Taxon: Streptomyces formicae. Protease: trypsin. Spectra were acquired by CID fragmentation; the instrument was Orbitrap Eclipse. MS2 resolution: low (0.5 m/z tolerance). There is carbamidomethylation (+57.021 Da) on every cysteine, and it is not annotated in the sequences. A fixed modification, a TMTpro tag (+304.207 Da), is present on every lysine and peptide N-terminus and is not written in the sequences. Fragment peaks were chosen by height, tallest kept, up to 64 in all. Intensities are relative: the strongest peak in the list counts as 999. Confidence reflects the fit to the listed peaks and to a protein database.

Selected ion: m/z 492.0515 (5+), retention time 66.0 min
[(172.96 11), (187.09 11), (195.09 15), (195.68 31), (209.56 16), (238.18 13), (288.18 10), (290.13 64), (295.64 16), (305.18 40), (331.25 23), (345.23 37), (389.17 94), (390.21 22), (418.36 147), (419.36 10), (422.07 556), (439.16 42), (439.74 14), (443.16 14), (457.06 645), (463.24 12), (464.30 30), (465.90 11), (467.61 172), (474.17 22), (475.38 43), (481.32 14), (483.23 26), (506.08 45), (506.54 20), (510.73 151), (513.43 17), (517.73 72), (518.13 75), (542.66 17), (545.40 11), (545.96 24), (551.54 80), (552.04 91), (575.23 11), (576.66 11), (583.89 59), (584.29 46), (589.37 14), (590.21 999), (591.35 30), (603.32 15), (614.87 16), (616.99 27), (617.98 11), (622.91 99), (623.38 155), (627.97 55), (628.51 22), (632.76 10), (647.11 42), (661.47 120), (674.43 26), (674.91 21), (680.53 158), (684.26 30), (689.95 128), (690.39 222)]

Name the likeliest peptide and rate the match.
LGDVDGLYHHHYGIGEVDR
Conf.: 99%

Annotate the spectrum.
mz,ion
290.13,y2
389.17,y3
418.36,b1
419.36,b1 13C
475.38,b2
518.13,y4
590.21,b3 or y15 3+
623.38,y16 3+
661.47,y17 3+ or a4
680.53,y18 3+
690.39,b16 3+

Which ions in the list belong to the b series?
b1, b2 and b16.